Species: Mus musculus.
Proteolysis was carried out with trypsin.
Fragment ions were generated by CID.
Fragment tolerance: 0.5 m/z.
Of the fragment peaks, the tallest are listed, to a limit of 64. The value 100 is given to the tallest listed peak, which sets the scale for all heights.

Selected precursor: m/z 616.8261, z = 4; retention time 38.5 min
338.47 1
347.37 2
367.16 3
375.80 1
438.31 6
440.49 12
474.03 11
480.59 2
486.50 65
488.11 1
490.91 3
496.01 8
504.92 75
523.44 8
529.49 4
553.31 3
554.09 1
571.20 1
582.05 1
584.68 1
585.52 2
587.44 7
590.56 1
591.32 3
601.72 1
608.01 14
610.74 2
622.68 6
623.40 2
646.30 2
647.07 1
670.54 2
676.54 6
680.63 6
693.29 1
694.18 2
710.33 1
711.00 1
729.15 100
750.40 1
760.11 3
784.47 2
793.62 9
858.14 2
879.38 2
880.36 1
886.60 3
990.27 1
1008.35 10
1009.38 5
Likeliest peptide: [+229.1629]-HAPGTGEEPDAQVPTSERK[+229.1629]
How sure: confident
Competing matches: none
Modifications: a TMT 6/10/11-plex tag on the N-terminus and a TMT 6/10/11-plex tag on K19; Monoisotopic mass: 2463.2760 Da; Matched intensity: 84%; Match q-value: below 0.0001; Organism: Mus musculus
Fragment assignments:
338.47 1 ?
347.37 2 ?
367.16 3 b1
375.80 1 ?
438.31 6 b2
440.49 12 b7²⁺
474.03 11 y6²⁺
480.59 2 ?
486.50 65 y11³⁺
488.11 1 ?
490.91 3 ?
496.01 8 b8-H2O²⁺
504.92 75 b8²⁺
523.44 8 ?
529.49 4 y12³⁺
553.31 3 b9²⁺
554.09 1 ?
571.20 1 ?
582.05 1 ?
584.68 1 ?
585.52 2 ?
587.44 7 y8²⁺
590.56 1 ?
591.32 3 y14³⁺
601.72 1 ?
608.01 14 ?
610.74 2 ?
622.68 6 y9²⁺
623.40 2 ?
646.30 2 ?
647.07 1 ?
670.54 2 ?
676.54 6 ?
680.63 6 y10²⁺
693.29 1 ?
694.18 2 ?
710.33 1 ?
711.00 1 ?
729.15 100 y11²⁺
750.40 1 ?
760.11 3 b13²⁺
784.47 2 ?
793.62 9 y12²⁺
858.14 2 ?
879.38 2 b7
880.36 1 b7 iso1
886.60 3 y14²⁺
990.27 1 ?
1008.35 10 b8
1009.38 5 b8 iso1